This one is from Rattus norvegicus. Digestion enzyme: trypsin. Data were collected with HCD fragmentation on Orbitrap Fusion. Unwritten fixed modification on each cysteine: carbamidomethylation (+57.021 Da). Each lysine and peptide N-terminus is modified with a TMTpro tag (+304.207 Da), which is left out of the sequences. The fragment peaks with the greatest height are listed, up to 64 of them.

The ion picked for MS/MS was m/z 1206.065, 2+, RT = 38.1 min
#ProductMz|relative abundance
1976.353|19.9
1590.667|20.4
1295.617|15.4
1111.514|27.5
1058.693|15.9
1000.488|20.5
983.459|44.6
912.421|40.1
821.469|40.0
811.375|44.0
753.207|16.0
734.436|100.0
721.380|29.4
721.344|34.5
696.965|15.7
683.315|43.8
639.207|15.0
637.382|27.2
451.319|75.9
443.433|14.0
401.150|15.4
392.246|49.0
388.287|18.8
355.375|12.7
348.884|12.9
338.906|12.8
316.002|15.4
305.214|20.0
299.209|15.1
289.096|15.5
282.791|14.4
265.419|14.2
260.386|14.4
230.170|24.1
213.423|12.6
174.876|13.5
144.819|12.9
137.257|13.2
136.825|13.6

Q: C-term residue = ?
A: The residue is lysine (K).

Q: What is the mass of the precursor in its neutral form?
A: The calculation (m/z − 1.00728) × 2 returns 2410.115 Da.

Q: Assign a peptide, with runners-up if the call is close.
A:
1. SMCQTAQGFCDSPGEK, probability 99%

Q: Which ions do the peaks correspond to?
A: {"734.44": "y4", "451.32": "y1", "392.25": "b1", "983.46": "b6", "811.38": "b4", "683.32": "b3", "912.42": "b5", "821.47": "y5", "1111.51": "b7", "637.38": "y3", "1590.67": "b11", "305.21": "whole tag", "289.10": "int. CQ"}

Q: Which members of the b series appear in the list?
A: b1, b3, b4, b5, b6, b7 and b11.

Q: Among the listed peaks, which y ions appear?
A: y1, y3, y4 and y5.

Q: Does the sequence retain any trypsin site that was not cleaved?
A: Missed cleavages: none.